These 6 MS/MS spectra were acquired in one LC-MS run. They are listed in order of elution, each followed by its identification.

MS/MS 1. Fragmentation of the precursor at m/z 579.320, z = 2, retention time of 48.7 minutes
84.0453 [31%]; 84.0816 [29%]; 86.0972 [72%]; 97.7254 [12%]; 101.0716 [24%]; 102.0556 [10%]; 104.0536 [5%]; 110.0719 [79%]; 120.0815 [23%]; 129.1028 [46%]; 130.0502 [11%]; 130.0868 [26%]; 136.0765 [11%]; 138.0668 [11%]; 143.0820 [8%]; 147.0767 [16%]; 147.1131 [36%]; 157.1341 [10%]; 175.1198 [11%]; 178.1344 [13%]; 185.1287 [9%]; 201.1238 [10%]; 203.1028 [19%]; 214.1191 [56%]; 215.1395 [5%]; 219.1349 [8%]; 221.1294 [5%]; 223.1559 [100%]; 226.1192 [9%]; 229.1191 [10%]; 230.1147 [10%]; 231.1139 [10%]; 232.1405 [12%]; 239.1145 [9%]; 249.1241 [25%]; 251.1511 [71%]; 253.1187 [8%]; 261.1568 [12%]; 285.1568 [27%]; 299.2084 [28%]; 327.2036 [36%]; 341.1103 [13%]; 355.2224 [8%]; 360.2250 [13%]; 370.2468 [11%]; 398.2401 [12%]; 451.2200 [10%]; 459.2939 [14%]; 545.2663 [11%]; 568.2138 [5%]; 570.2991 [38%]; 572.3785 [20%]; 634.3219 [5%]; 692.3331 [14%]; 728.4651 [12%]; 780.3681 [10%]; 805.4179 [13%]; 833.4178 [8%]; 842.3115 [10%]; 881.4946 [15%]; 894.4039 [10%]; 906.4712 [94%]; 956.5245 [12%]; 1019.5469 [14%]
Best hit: EDNAGVIVNVK (confidence 85%)
Molecular formula: C49H84N14O18
Protein: Large ribosomal subunit protein uL14 (NEMVEDRAFT_v1g94285, A7RUW3)
Ion assignments: 86.0972 (imm L/I), 129.1028 (y1-H2O), 147.1131 (y1), 84.0453 (imm E-H2O), 84.0816 (imm K-NH3), 130.0868 (y1-NH3), 572.3785 (y5), 459.2939 (y4), 360.2250 (y3), 341.1103 (b3-H2O), 728.4651 (y7), 102.0556 (a1)

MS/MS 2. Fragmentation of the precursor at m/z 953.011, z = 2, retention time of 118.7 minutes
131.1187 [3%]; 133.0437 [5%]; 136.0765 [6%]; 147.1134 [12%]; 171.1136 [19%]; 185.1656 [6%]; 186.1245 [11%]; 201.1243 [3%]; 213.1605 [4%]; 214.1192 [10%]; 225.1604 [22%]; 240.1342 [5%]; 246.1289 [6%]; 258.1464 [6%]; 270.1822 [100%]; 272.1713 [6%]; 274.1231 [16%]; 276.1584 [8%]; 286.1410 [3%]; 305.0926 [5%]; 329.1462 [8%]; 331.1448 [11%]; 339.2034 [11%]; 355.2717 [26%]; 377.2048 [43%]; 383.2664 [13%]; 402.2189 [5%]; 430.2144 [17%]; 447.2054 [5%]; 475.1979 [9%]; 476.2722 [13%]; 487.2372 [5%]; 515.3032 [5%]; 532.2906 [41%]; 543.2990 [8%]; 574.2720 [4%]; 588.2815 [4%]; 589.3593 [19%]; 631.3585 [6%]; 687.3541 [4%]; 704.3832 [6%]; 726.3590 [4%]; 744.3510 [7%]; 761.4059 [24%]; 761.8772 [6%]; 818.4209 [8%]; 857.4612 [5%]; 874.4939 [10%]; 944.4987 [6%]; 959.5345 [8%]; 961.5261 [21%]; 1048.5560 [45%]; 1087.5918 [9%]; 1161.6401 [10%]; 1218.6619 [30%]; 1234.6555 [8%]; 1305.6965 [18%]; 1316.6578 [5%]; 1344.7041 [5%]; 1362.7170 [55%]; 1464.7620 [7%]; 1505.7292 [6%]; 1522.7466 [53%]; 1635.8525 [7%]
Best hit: IGVIC[Carbamidomethyl]GSGLSSLGDLVTEK (confidence 99%)
Molecular formula: C81H141N21O29S
Protein: Purine nucleoside phosphorylase (NEMVEDRAFT_v1g207799, A7S700)
Ion assignments: 270.1822 (b3), 1362.7170 (y14), 1522.7466 (y15), 1048.5560 (y10), 377.2048 (y3), 1218.6619 (y12), 355.2717 (a4), 761.4059 (y7), 961.5261 (y9), 171.1136 (b2), 589.3593 (y5), 1305.6965 (y13), 430.2144 (int GVIC[Carbamidomethyl]), 274.1231 (int IC[Carbamidomethyl]), 383.2664 (b4), 476.2722 (y4), 147.1134 (y1), 331.1448 (int IC[Carbamidomethyl]G), 1161.6401 (y11), 874.4939 (y8), 818.4209 (y16 2+), 543.2990 (b5), 276.1584 (y2), 761.8772 (y15 2+), 258.1464 (y2-H2O), 1505.7292 (y15-NH3), 185.1656 (int VI-CO), 704.3832 (y6), 246.1289 (int IC[Carbamidomethyl]-CO), 944.4987 (b10), 857.4612 (b9), 305.0926 (int C[Carbamidomethyl]GS), 515.3032 (a5), 133.0437 (imm C(cam)), 1316.6578 (b14), 1344.7041 (y14-H2O), 687.3541 (b7), 726.3590 (b8-H2O), 213.1605 (int VI), 286.1410 (int LGD), 201.1243 (int LS)

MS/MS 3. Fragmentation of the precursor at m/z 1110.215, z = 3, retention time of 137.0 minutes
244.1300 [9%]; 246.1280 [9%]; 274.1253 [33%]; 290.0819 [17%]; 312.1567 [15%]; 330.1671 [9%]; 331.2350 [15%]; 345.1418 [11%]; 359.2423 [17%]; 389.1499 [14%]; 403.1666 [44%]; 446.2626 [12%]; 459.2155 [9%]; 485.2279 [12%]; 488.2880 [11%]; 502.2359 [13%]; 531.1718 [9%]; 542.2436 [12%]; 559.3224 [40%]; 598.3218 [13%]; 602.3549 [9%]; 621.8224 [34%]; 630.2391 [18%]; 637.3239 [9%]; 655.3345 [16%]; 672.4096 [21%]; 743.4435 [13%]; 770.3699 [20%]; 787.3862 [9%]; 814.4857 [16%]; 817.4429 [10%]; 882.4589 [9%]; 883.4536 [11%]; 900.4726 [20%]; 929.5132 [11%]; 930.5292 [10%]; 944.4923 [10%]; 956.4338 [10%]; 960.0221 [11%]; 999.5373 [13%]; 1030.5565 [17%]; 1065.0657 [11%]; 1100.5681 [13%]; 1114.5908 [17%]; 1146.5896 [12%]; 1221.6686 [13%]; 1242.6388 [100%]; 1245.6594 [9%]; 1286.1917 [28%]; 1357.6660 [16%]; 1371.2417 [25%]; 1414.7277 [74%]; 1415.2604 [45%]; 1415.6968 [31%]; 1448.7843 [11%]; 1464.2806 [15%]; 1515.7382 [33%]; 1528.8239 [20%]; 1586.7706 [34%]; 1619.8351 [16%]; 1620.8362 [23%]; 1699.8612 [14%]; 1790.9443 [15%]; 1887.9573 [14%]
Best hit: TLDETINLVDEDGNVIATGDPDTDAAIAEAIR selected as M+1 (confidence 90%); else TLDETINLVDEDGN[Deamidated]VIATGDPDTDAAIAEAIR (confidence 5%)
The extra dalton could be deamidation or an isotope peak.
Molecular formula: C139H227N37O57
Protein: FERM adjacent domain-containing protein (NEMVEDRAFT_v1g171267, A7SJJ2)
Ion assignments (top candidate): 1242.6388 (y12), 559.3224 (y5), 1586.7706 (y16), 621.8224 (y12 2+), 1515.7382 (y15), 672.4096 (y6), 900.4726 (b8), 1030.5565 (y10), 359.2423 (y3), 814.4857 (y8), 1357.6660 (y13), 655.3345 (b6-H2O), 312.1567 (b3-H2O), 1699.8612 (y17), 999.5373 (b9), 743.4435 (y7), 542.2436 (b5-H2O), 883.4536 (b8-NH3), 488.2880 (y4), 929.5132 (y9), 345.1418 (int ATGD), 882.4589 (b8-H2O), 330.1671 (b3), 787.3862 (b7), 459.2155 (b4)

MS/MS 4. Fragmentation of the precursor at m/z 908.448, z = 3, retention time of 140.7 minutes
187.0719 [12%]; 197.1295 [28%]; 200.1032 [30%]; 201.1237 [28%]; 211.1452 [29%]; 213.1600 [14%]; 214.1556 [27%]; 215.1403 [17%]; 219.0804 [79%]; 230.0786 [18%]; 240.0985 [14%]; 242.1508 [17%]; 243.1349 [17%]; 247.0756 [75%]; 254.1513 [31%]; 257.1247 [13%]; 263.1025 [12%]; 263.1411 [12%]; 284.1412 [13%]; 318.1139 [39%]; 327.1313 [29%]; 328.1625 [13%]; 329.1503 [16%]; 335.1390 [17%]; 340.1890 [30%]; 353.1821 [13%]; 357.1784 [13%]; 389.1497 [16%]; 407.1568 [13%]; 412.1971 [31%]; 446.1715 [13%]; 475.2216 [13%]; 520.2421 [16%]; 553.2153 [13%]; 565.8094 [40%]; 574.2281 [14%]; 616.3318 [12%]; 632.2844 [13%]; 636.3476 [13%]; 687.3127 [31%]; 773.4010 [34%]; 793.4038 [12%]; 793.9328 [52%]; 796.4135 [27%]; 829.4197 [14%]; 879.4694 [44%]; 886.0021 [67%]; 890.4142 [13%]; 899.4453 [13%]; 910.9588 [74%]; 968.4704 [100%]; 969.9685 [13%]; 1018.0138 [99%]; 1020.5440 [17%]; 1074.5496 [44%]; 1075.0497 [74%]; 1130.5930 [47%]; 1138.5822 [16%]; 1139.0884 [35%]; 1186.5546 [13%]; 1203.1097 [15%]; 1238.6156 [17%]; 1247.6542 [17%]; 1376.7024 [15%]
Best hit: DMAQQLVDFQGSVGDGIEVVMGGGRR selected as M+2 (confidence 90%)
Molecular formula: C113H185N35O39S2
Protein: alkaline phosphatase (NEMVEDRAFT_v1g162264, A7RSL3)
Ion assignments: 968.4704 (y19 2+), 1018.0138 (y20 2+), 219.0804 (a2), 247.0756 (b2), 910.9588 (y18 2+), 1075.0497 (y21 2+ M+1), 1130.5930 (y11), 1074.5496 (y21 2+), 565.8094 (y11 2+), 318.1139 (b3), 1139.0884 (y22 2+ M+1), 773.4010 (y16 2+), 687.3127 (b6), 200.1032 (int AQ), 214.1556 (int QL-CO), 230.0786 (int GDG), 242.1508 (int QL), 243.1349 (y5-NH3 2+), 1138.5822 (y22 2+), 213.1600 (int LV), 574.2281 (b5), 328.1625 (int AQQ), 257.1247 (int QQ), 446.1715 (b4), 263.1025 (int DF)

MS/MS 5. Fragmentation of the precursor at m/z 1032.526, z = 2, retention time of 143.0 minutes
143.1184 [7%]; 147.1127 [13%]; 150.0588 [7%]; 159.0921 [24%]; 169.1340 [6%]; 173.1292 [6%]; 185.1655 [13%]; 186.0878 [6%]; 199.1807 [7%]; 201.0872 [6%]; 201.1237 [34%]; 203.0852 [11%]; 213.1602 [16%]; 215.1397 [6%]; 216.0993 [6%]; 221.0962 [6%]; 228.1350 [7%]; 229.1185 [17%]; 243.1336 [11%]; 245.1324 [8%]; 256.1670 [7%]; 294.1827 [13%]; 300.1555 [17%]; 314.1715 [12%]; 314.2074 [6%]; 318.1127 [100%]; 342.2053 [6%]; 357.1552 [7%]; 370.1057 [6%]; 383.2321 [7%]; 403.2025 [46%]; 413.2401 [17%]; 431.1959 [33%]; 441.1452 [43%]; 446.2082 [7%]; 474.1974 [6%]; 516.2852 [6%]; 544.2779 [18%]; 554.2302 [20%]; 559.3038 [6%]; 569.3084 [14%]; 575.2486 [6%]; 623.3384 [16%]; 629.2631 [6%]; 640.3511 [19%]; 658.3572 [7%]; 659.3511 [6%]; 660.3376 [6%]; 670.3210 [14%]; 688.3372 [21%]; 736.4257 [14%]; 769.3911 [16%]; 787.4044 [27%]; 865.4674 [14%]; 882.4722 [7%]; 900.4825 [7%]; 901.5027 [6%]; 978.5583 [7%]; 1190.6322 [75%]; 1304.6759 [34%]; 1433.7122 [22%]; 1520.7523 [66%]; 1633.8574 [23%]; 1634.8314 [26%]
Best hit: MADILSENPDIELSELFK (confidence 99%)
Molecular formula: C91H146N20O32S
Protein: Uncharacterized protein (NEMVEDRAFT_v1g238021, A7RG62)
Ion assignments: 318.1127 (b3), 1190.6322 (y10), 1520.7523 (y13), 403.2025 (a4), 1304.6759 (y11), 201.1237 (int LS), 431.1959 (b4), 1433.7122 (y12), 544.2779 (b5), 229.1185 (int DI), 300.1555 (int ADI), 413.2401 (int ADIL), 623.3384 (y5), 736.4257 (y6), 865.4674 (y7), 294.1827 (y2), 147.1127 (y1), 243.1336 (int IE), 203.0852 (b2), 978.5583 (y8), 215.1397 (int IE-CO), 342.2053 (int DIL), 314.2074 (int ILS), 173.1292 (int LS-CO), 516.2852 (a5)

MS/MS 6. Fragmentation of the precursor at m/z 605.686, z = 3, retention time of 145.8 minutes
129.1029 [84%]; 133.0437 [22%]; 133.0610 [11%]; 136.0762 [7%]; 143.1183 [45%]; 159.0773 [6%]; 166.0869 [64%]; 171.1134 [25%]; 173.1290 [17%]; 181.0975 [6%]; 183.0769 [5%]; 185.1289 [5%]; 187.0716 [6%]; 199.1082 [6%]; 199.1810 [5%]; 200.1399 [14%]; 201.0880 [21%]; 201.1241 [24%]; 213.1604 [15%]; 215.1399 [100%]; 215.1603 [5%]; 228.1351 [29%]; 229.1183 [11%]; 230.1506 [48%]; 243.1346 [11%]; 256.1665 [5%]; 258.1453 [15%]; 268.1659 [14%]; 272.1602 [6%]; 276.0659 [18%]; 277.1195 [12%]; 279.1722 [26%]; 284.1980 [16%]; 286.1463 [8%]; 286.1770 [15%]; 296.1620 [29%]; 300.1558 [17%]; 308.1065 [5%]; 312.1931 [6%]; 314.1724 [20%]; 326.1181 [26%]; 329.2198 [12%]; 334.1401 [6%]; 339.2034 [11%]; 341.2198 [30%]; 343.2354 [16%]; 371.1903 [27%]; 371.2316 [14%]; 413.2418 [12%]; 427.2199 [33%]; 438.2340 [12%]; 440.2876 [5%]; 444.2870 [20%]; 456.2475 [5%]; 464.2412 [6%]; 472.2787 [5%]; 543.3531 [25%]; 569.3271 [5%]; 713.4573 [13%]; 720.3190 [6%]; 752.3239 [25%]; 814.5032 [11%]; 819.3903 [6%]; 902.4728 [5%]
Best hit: GLLEGVFEGVTGIVTKPV (confidence 99%)
Molecular formula: C84H139N19O25
Ion assignments: 215.1399 (y2), 143.1183 (a2), 171.1134 (b2), 543.3531 (y5), 444.2870 (y4), 300.1558 (int LEG), 343.2354 (y3), 284.1980 (b3), 258.1453 (int GVT), 371.2316 (int VTGI), 713.4573 (y7), 413.2418 (b4), 329.2198 (int VTK), 814.5032 (y8), 334.1401 (int FEG), 272.1602 (int TGI), 569.3271 (b6), 902.4728 (b9)

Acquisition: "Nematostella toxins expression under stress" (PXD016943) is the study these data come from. The sample analysed here came from Nematostella vectensis. Recorded for this sample: material: whole polyps (3 females pooled); strain: North Carolina population; treatment: control (20 °C, normal conditions). Enzyme used for proteolysis: trypsin. MS2 spectra: HCD, acquired on Q Exactive.